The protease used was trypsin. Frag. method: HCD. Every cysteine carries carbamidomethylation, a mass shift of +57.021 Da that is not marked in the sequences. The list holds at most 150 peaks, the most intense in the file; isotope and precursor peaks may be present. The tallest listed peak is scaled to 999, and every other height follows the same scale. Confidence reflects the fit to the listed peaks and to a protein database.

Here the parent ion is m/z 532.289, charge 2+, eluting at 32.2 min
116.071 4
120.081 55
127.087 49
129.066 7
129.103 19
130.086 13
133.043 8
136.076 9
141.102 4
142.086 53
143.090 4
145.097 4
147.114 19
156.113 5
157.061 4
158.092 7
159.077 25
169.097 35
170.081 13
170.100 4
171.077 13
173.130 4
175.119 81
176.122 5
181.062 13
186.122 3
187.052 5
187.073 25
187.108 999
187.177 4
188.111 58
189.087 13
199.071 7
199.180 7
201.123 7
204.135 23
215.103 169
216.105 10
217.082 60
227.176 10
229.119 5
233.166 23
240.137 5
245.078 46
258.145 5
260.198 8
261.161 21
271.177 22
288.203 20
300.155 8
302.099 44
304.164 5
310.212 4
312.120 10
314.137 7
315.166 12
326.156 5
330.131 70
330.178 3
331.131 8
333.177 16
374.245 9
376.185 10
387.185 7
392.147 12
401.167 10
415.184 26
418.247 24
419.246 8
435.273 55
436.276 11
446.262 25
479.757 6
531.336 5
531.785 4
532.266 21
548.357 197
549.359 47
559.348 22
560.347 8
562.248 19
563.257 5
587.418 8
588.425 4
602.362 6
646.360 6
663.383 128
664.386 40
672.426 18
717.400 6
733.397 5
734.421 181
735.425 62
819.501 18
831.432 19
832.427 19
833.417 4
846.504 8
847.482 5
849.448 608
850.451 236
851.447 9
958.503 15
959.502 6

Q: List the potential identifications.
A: DEFLIIEGK (99%)

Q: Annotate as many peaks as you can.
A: 187.11 = y2-NH3 | 217.08 = a2 | 188.11 = y2-NH3 M+1 | 120.08 = imm(F) | 245.08 = b2 | 446.26 = y4 | 204.14 = y2 | 559.35 = y5 | 129.10 = y1-H2O | 147.11 = y1 | 672.43 = y6 | 819.50 = y7 | 333.18 = y3 | 130.09 = y1-NH3 | 392.15 = b3 | 315.17 = y3-H2O | 374.25 = internal-FLI | 300.16 = internal-IEG | 560.35 = y5 M+1
Probably co-isolated: DVDADLFIR, 2+, precursor 532.28. Ions: 175.12 = y1 | 215.10 = b2 | 288.20 = y2 | 330.13 = b3 | 401.17 = b4 | 435.27 = y3 | 548.36 = y4 | 663.38 = y5 | 734.42 = y6 | 849.45 = y7